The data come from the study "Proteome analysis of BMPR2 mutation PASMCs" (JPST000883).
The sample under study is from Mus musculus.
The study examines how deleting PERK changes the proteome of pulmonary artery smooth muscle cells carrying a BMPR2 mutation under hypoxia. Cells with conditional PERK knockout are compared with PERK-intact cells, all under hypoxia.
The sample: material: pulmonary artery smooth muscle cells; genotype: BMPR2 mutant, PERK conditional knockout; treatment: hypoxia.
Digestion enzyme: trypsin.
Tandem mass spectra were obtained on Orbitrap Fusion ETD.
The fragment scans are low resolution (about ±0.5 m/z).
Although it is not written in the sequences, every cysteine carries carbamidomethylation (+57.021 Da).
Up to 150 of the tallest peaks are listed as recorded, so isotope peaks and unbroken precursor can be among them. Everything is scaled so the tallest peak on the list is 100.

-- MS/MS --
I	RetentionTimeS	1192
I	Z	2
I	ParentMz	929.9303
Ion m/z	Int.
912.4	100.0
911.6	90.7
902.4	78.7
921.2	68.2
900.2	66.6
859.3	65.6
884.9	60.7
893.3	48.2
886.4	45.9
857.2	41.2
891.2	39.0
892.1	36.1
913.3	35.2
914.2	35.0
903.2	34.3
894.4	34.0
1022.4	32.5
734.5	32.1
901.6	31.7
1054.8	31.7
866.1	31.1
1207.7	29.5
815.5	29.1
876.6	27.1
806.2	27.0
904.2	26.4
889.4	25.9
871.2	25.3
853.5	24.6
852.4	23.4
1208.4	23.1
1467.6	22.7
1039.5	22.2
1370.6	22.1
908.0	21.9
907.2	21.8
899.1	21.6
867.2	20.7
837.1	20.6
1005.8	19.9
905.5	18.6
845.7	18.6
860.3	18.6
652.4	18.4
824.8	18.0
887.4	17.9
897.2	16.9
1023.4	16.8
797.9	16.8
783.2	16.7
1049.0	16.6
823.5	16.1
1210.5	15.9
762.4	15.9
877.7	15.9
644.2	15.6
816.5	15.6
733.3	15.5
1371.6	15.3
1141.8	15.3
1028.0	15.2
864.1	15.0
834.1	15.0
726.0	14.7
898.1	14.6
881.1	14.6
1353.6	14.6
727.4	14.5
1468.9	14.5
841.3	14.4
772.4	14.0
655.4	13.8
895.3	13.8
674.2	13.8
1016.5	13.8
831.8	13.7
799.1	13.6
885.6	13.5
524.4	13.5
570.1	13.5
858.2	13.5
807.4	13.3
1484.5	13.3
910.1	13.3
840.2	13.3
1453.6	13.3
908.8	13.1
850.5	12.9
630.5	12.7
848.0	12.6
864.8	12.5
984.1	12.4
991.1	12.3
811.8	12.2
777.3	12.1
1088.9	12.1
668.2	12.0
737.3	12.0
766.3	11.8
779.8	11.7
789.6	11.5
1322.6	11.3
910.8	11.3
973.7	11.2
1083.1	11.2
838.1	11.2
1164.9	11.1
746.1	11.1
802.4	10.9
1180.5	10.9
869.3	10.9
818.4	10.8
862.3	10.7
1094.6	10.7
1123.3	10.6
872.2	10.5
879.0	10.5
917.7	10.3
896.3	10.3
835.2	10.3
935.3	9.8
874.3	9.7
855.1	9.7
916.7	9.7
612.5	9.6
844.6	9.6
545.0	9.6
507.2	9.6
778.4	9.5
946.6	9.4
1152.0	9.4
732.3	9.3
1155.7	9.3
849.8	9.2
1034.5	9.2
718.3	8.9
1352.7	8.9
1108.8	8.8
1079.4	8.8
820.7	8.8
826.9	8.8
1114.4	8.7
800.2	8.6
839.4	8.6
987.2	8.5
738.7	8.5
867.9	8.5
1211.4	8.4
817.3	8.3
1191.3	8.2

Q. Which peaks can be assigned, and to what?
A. 507.2: y_4 | 644.2: y_5 +H | 772.4: y_6 +Q | 859.3: y_7 +S | 1022.4: y_8 +Y | 1207.7: y_10 +GK | 1370.6: y_11 +Y | 1484.5: y_12 +N | 652.4: b_5 | 1352.7: b_11 | 1467.6: b_12 +D | 734.5: b_12 2+ | 921.2: parent-H2O 2+ | 860.3: y_7 iso1 | 1023.4: y_8 iso1 | 1371.6: y_11 iso1

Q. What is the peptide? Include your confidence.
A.
1. VFQNYGKYSQHDMNK	99%

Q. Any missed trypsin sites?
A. 1 skipped, after K7.